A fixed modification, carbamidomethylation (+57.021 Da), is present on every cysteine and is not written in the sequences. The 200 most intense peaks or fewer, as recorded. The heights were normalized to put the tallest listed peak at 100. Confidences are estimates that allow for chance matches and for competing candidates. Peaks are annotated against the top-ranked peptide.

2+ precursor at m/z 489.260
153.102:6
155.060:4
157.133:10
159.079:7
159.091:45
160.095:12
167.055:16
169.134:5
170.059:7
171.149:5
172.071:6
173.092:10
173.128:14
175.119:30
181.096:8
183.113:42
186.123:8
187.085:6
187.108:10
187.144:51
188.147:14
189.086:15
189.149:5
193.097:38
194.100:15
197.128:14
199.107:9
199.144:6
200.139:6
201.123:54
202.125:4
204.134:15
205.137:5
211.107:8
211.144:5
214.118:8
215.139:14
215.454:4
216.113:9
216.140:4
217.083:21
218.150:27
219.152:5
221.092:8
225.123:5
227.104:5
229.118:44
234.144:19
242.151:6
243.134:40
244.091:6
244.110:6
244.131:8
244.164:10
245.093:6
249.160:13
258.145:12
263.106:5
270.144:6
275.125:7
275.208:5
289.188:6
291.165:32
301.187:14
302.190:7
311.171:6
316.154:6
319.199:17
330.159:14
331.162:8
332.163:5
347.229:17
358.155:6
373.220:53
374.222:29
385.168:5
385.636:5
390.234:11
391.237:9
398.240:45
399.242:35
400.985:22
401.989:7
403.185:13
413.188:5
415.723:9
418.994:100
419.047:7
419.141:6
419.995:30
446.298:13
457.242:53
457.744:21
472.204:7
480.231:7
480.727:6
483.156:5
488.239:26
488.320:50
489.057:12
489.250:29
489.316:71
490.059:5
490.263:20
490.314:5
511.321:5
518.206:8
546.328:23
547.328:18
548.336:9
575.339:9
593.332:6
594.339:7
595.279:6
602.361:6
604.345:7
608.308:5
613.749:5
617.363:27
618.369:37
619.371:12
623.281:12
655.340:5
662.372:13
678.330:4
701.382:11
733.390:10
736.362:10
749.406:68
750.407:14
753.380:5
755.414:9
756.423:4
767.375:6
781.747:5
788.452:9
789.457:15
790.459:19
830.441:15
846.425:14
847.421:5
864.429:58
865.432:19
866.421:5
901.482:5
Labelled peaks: 201.123 is a_2, 202.125 is a_2 iso1, 211.107 is b_2-H2O, 215.139 is y_4-NH3++, 229.118 is b_2, 234.144 is y_2, 316.154 is b_3, 347.229 is y_3, 385.168 is b_4-H2O, 403.185 is b_4, 419.141 is internal-DSSE, 446.298 is y_4, 575.339 is y_5, 662.372 is y_6, 749.406 is y_7, 750.407 is y_7 iso1, 846.425 is y_8-H2O, 847.421 is y_8-H2O iso1, 864.429 is y_8, 865.432 is y_8 iso1
Peptide call: LDSSEVLSK, 99%
Chemical formula: C41H72N10O17; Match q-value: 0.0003; Source protein: Helicase HerA barrel domain-containing protein (aq_1682, O67593); Species: Aquifex aeolicus

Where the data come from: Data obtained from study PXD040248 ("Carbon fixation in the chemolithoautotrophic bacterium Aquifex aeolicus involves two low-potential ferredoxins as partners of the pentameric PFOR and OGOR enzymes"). The sample is from Aquifex aeolicus. Recorded for this sample: strain: VF5; material: cells; medium: SME mineral medium with thiosulfate under H2/CO2; time: late exponential phase; extract: total protein extract (5% SDS), S-Trap digestion. For digestion, trypsin was used. Which instrument and fragmentation? Q Exactive and HCD.